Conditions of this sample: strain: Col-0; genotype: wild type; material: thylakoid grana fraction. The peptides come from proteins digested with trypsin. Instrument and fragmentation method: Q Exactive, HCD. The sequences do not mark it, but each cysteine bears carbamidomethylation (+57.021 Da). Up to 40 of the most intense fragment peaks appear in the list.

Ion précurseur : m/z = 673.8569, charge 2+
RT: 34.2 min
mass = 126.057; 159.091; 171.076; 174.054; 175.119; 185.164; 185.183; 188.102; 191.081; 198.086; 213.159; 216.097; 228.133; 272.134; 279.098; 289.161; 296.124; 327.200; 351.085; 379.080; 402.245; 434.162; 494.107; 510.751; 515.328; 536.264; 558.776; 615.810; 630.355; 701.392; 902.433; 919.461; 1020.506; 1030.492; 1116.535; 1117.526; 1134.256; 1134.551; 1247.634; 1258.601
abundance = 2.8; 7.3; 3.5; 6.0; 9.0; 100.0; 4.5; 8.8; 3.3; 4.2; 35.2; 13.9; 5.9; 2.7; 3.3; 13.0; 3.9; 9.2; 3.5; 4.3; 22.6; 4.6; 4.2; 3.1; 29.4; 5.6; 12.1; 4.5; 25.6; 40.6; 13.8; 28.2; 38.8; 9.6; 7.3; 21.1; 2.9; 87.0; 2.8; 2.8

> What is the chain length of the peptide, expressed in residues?
Length: 11 residues.

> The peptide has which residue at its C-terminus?
R, arginine.

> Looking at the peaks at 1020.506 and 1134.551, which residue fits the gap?
The gap equals 114.045 and corresponds to asparagine (N), which has a residue mass of 114.043.

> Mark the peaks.
175.12: y1; 289.16: y2; 402.25: y3; 515.33: y4; 630.36: y5; 701.39: y6; 919.46: y7; 1020.51: y8; 1134.55: y9; 1247.63: y10; 213.16: b2; 327.20: b3; 272.13: y2-17; 902.43: y7-17; 1116.54: y9-18; 1117.53: y9-17; 558.78: y9-18(2+); 615.81: y10-17(2+); 185.16: a2; 188.10: internal NT-28; 198.09: internal NT-18; 216.10: internal NT; 228.13: internal IN; 159.09: imm. W

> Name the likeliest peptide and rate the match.
#1 VINTW(diox)ADIINR (confidence 0.90)

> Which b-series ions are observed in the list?
b2 and b3.

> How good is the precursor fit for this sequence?
Error +0.2 ppm vs. calculated m/z 673.8568.

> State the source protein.
Photosystem II protein D1 (psbA, P83755), residues 313 to 323.